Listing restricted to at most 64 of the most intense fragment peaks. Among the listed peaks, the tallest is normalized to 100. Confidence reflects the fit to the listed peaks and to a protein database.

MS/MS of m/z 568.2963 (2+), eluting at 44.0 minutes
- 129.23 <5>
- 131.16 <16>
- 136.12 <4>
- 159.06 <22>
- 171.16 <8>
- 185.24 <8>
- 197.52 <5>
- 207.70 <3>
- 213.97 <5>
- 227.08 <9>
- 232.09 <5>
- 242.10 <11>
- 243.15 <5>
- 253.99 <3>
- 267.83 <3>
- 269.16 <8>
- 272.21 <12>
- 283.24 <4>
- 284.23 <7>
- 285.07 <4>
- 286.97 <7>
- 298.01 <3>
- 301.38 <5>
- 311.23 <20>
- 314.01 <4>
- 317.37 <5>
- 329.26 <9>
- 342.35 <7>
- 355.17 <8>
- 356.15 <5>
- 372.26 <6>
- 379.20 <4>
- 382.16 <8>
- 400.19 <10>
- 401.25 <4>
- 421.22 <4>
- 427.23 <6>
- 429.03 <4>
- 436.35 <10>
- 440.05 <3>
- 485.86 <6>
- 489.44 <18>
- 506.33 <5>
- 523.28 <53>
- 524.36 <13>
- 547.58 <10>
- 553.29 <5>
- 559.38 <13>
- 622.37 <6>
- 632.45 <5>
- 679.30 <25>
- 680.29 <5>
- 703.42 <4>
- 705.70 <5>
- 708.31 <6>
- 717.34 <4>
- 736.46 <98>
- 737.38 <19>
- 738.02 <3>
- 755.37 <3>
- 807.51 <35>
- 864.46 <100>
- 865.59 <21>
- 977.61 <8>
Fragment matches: 232.09: y2 +GR | 379.20: y3 +F | 436.35: y4 +G | 523.28: y5 +S | 622.37: y6 +V | 679.30: y7 +G | 736.46: y8 +G | 807.51: y9 +A | 864.46: y10 +G | 977.61: y11 +L | 489.44: y11^2+ | 159.06: b2 +SA | 272.21: b3 +L | 329.26: b4 +G | 400.19: b5 +A | 506.33: y5-NH3 | 311.23: b4-H2O | 382.16: b5-H2O | 131.16: a2 | 372.26: a5 | 559.38: prec-H2O^2+ | 524.36: y5 13C | 680.29: y7 13C | 737.38: y8 13C | 865.59: y10 13C
Best candidate: SALGAGGVSGFGR
Reliability: 0.99
Modified residues: none; Formula: C48H78N16O16; Mass error: -0.1 ppm; Matched intensity: 72%; Backbone bonds with an ion: 10 of 12; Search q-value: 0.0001; Protein: Lectin-like protein BA14k (KEC54_17715, A0AAX3WA02); Observed mass: 1134.578 Da; Order taken from the database: S1-A2, G12-R13

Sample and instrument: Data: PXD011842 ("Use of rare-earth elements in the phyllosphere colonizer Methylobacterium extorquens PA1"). Sample origin: Methylorubrum extorquens PA1. Sample conditions: strain: PA1; material: bacterial cells; setting: in planta (Arabidopsis thaliana phyllosphere). Digestion of the proteins employed trypsin. Instrument: Orbitrap Fusion (fragmentation by HCD). The fragment scans are low resolution (about ±0.5 m/z).